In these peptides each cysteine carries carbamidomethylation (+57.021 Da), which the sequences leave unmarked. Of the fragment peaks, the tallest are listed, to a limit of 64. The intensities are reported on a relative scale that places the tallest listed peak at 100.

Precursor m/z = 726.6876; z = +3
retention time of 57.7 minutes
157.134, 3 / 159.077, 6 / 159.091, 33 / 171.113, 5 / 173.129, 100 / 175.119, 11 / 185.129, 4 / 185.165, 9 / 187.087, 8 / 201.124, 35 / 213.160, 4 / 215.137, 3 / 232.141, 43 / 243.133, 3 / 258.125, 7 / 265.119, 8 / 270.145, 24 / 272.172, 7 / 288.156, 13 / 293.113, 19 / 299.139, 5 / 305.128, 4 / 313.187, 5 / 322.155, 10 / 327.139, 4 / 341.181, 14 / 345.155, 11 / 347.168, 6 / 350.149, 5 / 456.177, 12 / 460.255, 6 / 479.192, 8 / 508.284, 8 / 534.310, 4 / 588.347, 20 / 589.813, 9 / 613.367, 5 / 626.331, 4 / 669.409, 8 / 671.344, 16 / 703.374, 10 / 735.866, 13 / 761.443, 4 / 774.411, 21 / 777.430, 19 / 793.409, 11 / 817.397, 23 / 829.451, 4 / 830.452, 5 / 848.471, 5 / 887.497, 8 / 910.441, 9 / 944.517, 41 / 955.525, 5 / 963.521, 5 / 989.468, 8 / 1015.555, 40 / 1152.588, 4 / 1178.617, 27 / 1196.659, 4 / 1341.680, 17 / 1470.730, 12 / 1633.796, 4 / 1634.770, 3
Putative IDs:
* SLSAWYEYYAGLADKIDGR, probability 0.99
Calculated mass: 2177.0429 Da
Share of listed intensity explained: 83%
Bond coverage: 17 of 18
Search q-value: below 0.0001
Organism: Frankia alni
Stretches of unproven order: S1-L2
Annotation:
y1 175.119
y2 232.141
y3 347.168
y4 460.255
y5 588.347
y6 703.374
y7 774.411
y8 887.497
y9 944.517
y10 1015.555
y10++ 508.284
y11 1178.617
y11++ 589.813
y12 1341.680
y12++ 671.344
y13 1470.730
y13++ 735.866
y14 1633.796
y14++ 817.397
y15++ 910.441
y17++ 989.468
b2 201.124
b3 288.156
b3-H2O 270.145
b4-H2O 341.181
a2 173.129
LA-CO internal 157.134
SA internal 159.077
GL internal 171.113
LA internal 185.129
AW internal 258.125
YE-CO internal 265.119
YE internal 293.113
AGLA internal 313.187
WY-CO internal 322.155
SAW internal 345.155
WY internal 350.149
YEY internal 456.177
WYE internal 479.192
immonium W 159.091

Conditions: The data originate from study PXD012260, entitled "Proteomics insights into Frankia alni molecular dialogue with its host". Sample: Frankia alni ACN14a. Recorded for this sample: strain: ACN14a. Digestion: trypsin. Instrument of acquisition: Q Exactive.